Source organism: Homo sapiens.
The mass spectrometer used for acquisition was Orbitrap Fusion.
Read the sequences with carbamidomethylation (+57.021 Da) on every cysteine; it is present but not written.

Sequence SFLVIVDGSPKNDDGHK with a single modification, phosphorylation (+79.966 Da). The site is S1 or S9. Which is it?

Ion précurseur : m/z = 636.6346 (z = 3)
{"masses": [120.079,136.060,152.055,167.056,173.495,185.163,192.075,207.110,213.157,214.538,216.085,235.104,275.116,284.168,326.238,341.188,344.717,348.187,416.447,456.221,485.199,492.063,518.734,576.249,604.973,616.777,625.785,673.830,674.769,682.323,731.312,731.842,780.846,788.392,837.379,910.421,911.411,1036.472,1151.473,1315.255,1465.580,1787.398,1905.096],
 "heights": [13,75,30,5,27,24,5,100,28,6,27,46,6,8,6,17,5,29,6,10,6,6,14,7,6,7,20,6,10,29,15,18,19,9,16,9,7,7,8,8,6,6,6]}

It is on S9, making the peptide SFLVIVDGS(+79.97)PKNDDGHK. Ion evidence (b2 at 235.104, b3 at 348.187 and y14(2+) at 780.846) fits S9, not S1.

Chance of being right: 0.99
Fragment annotation:
120.079 → Imm-F
185.163 → int LV-CO
207.110 → a2
213.157 → int LV
235.104 → b2
284.168 → y2
326.238 → int LVI
341.188 → y3
348.187 → b3
518.734 → y10-H3PO4(2+)
576.249 → y11-H3PO4(2+)
625.785 → y12-H3PO4(2+)
674.769 → y12(2+)
682.323 → y13-H3PO4(2+)
731.312 → y13(2+)
780.846 → y14(2+)
788.392 → y15-H3PO4(2+)
837.379 → y15(2+)
910.421 → y8
911.411 → y8 13C
1036.472 → y10-H3PO4